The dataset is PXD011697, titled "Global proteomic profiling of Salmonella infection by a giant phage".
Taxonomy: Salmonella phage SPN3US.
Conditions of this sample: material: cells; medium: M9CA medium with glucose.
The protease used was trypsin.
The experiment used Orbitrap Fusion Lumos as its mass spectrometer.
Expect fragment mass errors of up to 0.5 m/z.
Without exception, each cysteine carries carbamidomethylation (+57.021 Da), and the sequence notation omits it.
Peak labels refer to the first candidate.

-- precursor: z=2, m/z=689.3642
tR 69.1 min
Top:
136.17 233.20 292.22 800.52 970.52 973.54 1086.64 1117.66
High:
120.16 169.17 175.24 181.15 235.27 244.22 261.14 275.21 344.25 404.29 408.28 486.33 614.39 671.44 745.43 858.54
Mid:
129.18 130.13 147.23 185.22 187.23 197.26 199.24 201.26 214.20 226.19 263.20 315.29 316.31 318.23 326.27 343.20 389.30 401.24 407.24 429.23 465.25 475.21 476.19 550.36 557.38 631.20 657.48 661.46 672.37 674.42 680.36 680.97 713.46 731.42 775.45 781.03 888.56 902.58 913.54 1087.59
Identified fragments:
120.16: imm F
129.18: y1-18
147.23: y1
226.19: y2-18
233.20: a2
244.22: y2
261.14: b2
315.29: y3
408.28: b3
429.23: y4
465.25: b4
486.33: y5
550.36: a5
614.39: y6
680.36: precursor-18(2+)
713.46: y7
800.52: y8
913.54: y9
970.52: y10
1117.66: y11
Sequences that fit: {"M(+15.99)LFGLSVQGNAPK": "99%"}
Formula: C61H100N16O18S
Monoisotopic mass: 1376.7122 Da
Error: +1.2 ppm
Backbone bonds with an ion: 11 of 12
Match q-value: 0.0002